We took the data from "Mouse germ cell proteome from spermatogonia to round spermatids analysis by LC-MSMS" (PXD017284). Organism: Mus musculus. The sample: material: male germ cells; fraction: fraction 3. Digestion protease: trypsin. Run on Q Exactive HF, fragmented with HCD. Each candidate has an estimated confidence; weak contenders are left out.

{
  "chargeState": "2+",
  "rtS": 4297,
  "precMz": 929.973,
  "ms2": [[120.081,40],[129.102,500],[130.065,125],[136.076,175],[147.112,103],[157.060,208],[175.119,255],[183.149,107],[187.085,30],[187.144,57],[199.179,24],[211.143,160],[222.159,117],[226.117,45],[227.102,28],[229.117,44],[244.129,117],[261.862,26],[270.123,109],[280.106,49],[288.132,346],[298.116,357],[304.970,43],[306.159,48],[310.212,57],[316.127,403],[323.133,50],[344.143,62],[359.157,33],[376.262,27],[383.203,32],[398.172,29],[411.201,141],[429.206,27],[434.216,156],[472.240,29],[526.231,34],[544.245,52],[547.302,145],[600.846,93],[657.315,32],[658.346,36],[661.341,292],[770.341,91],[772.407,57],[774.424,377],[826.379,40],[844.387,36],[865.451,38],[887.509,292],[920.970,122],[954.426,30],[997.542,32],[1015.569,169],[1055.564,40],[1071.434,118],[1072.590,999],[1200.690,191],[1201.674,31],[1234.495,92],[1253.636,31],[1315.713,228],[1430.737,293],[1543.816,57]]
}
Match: EWLDDKGQILNIQMR
Reliability: 0.99
Modifications: none
Chemical formula: C81H131N23O25S
Calculated monoisotopic mass: 1857.9407 Da
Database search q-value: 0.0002
Organism: Mus musculus
Observed mass: 1857.931 Da
Assigned peaks:
* 175.119 = y1
* 306.159 = y2
* 434.216 = y3
* 547.302 = y4
* 661.341 = y5
* 774.424 = y6
* 887.509 = y7
* 1015.569 = y8
* 1072.590 = y9
* 1200.690 = y10
* 600.846 = y10^2+
* 1315.713 = y11
* 1430.737 = y12
* 1543.816 = y13
* 772.407 = y13^2+
* 865.451 = y14^2+
* 316.127 = b2
* 429.206 = b3
* 544.245 = b4
* 844.387 = b7
* 1055.564 = y9-NH3
* 298.116 = b2-H2O
* 411.201 = b3-H2O
* 526.231 = b4-H2O
* 770.341 = b6-NH3
* 826.379 = b7-H2O
* 954.426 = b8-H2O
* 288.132 = a2
* 920.970 = precursor-H2O^2+
* 229.117 = int. LD
* 244.129 = int. DK
* 344.143 = int. LDD
* 359.157 = int. DDK
* 472.240 = int. LDDK